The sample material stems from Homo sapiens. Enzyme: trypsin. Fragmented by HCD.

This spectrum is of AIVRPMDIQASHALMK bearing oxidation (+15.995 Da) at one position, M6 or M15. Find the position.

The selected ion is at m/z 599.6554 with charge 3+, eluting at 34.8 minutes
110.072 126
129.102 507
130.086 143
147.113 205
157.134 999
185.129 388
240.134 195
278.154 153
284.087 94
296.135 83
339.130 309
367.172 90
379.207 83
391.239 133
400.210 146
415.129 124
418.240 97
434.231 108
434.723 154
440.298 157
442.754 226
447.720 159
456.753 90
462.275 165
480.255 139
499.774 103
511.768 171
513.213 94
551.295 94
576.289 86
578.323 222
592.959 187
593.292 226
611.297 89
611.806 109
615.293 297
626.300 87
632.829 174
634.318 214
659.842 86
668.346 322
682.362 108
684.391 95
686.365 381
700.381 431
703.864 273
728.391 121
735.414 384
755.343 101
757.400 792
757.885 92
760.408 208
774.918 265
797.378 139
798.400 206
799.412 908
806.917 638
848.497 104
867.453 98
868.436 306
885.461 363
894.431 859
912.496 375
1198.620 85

The residue carrying it is M6: AIVRPM(+15.99)DIQASHALMK. The ions y6 at 686.365, y7 at 757.400 and b7 at 799.412 fit M6 and not M15.

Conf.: 0.99
Fragment ions: 110.07: immonium H, 129.10: y1-H2O, 130.09: y1-NH3, 147.11: y1, 157.13: a2, 185.13: b2, 278.15: y2, 296.14: ASH internal, 367.17: ASHA internal, 379.21: y7++, 391.24: y3, 400.21: b7++, 434.23: y8-H2O++, 434.72: y8-NH3++, 440.30: b4, 456.75: b8++, 462.28: y4, 499.77: y9++, 578.32: prec-CH4SO+++, 668.35: b12++, 684.39: b6, 686.37: y6, 703.86: b13++, 735.41: b7-CH4SO, 757.40: y7, 760.41: b14++, 774.92: y14-CH4SO++, 798.40: y14-NH3++, 799.41: b7, 806.92: y14++, 848.50: b8-CH4SO, 867.45: y8-H2O, 868.44: y8-NH3, 885.46: y8, 912.50: b8, 1198.62: b11